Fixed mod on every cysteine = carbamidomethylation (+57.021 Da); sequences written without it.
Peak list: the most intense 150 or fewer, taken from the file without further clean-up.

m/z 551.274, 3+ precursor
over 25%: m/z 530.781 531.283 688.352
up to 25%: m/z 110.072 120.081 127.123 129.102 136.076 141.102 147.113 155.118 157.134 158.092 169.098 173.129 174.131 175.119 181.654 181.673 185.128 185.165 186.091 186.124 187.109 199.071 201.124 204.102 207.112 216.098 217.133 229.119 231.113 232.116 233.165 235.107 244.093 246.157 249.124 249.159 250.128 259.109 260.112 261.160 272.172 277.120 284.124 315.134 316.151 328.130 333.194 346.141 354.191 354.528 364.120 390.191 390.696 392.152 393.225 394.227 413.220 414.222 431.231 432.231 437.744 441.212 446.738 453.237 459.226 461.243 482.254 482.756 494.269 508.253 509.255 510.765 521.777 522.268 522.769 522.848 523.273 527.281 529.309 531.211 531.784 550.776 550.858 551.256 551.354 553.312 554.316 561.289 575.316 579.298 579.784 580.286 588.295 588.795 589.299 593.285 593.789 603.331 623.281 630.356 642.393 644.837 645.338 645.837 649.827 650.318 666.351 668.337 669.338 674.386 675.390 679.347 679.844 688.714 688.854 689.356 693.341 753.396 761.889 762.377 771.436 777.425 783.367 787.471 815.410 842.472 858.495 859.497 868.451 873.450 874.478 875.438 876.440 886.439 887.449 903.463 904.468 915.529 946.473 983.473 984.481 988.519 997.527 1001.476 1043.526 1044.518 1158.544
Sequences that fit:
- EFSIDPALRDDFAR (prob. 99%)
Modifications: none; Molecular formula: C73H110N20O24; Matched intensity: 74%; Cleavages seen: 13 of 13; From protein: Uncharacterized protein Rv1480 (Rv1480, P9WLX5); Taxon: Mycobacterium tuberculosis; Precursor neutral mass: 1650.800 Da; Order taken from the database: none
Identified fragments: 175.119 y(1) +R, 246.157 y(2) +A, 393.225 y(3) +F, 508.253 y(4) +D, 623.281 y(5) +D, 390.191 y(6)^2 +R, 446.738 y(7)^2 +L, 482.254 y(8)^2 +A, 530.781 y(9)^2 +P, 588.295 y(10)^2 +D, 644.837 y(11)^2 +I, 688.352 y(12)^2 +S, 761.889 y(13)^2 +F, 277.120 b(2) +EF, 158.092 y(1)-17, 875.438 y(7)-17, 946.473 y(8)-17, 1043.526 y(9)-17, 521.777 y(9)-18^2, 522.268 y(9)-17^2, 579.784 y(10)-17^2, 679.347 y(12)-18^2, 259.109 b(2)-18, 346.141 b(3)-18, 459.226 b(4)-18, 249.124 a(2), 141.102 PA-28 internal, 157.134 AL-28 internal, 169.098 PA internal, 173.129 SI-28 internal, 185.128 AL internal, 201.124 SI internal, 207.112 FS-28 internal, 229.119 ID internal, 235.107 FS internal, 284.124 DPA internal, 316.151 SID internal, 553.312 PALRD internal, 668.337 PALRDD internal, 120.081 Imm-F, 174.131 SI-28 internal 13C, 250.128 a(2) 13C, 260.112 b(2)-18 13C, 390.696 y(6)^2 13C, 394.227 y(3) 13C, 482.756 y(8)^2 13C, 509.255 y(4) 13C, 522.769 y(9)-17^2 13C, 523.273 y(9)-17^2 13C2, 531.283 y(9)^2 13C, 531.784 y(9)^2 13C2, 554.316 PALRD internal 13C, 580.286 y(10)-17^2 13C, 588.795 y(10)^2 13C, 589.299 y(10)^2 13C2, 645.338 y(11)^2 13C, 645.837 y(11)^2 13C2, 669.338 PALRDD internal 13C, 679.844 y(12)-18^2 13C, 688.854 y(12)^2 13C, 689.356 y(12)^2 13C2, 876.440 y(7)-17 13C
Looks chimeric with: FLAELGSLPR [z=2] - 261.160 b(2), 272.172 y(2), 461.243 b(4), 529.309 y(5), 642.393 y(6), 771.436 y(7), 842.472 y(8)

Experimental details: The origin of the sample is Mycobacterium tuberculosis H37Rv. The protein sample was treated with trypsin for digestion. Instrument | Orbitrap Eclipse.